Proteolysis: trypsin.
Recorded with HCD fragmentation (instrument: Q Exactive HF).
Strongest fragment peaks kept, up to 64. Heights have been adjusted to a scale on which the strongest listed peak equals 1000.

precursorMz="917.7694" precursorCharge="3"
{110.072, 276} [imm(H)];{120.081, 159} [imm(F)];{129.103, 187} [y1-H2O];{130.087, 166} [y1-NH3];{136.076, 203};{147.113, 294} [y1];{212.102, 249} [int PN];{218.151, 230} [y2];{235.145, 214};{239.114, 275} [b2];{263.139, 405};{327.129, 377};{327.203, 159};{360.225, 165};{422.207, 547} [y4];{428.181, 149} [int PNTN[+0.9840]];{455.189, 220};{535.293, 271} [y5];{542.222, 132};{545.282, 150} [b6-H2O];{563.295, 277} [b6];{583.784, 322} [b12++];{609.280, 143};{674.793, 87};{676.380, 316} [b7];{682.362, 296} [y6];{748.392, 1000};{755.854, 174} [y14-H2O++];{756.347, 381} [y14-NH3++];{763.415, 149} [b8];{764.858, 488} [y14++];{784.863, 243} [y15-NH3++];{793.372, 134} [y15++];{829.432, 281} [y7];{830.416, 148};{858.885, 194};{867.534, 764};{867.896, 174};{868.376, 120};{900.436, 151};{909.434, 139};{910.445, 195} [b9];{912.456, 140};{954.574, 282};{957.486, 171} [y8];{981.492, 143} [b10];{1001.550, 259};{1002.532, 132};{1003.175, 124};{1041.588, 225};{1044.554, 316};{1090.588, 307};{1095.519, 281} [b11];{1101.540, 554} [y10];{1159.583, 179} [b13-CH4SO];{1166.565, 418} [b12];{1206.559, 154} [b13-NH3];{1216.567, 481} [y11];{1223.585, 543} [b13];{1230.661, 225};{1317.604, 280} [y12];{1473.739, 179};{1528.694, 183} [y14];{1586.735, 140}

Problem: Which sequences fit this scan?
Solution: HTGPGILSM[+15.9949]ANAGPNTN[+0.9840]GSQFFICTAK
Probability correct: 99%
Also possible: n/a

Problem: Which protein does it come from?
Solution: Peptidyl-prolyl cis-trans isomerase A (Ppia, P17742), residues 92 to 118.

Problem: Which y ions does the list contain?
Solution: y1, y2, y4, y5, y6, y7, y8, y10, y11, y12, y14 and y15.

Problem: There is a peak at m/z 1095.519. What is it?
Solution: You are looking at b11 at m/z 1095.519, which corresponds to the first 11 residues (HTGPGILSMAN), charge 1+.